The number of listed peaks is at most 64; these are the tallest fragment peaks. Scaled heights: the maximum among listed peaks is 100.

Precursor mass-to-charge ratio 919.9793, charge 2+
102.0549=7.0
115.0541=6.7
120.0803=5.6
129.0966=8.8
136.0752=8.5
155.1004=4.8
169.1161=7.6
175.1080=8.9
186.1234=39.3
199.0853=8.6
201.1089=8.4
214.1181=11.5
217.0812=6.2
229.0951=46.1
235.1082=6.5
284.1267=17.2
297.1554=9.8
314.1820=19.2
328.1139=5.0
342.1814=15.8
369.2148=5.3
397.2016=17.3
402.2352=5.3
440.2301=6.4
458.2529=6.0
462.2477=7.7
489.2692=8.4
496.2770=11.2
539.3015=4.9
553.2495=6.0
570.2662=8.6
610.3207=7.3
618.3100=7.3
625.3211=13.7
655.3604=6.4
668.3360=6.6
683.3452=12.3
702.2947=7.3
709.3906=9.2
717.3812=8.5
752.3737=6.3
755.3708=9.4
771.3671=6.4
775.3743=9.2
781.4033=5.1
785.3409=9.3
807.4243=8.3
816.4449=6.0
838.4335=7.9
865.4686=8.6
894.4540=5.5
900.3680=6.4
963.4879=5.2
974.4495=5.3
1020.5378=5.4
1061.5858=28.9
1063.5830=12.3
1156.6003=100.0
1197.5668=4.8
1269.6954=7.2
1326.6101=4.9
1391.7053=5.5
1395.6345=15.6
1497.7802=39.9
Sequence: GGNIPMIPGWVVESPTGK
Estimated probability: 99%
Modified residues: none; Molecular formula: C83H131N21O24S; Mass error: +2.4 ppm; Intensity explained: 48%; Observed mass: 1837.944 Da; Order not shown by the fragments: G1-N3, P5-M6, P8-W10, P15-K18
What each peak is: 102.0549 [imm. E] | 186.1234 [y2-H2O+] | 229.0951 [b3+] | 314.1820 [a4+] | 342.1814 [b4+] | 402.2352 [y4+] | 440.2301 [internal-PGWV] | 489.2692 [y5+] | 539.3015 [internal-PGWVV] | 553.2495 [b6-NH3+] | 570.2662 [b6+] | 618.3100 [y6+] | 655.3604 [a7+] | 683.3452 [b7+] | 717.3812 [y7+] | 816.4449 [y8+] | 1156.6003 [y11+] | 1269.6954 [y12+] | 1497.7802 [y14+]

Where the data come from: Enzyme used for proteolysis: trypsin.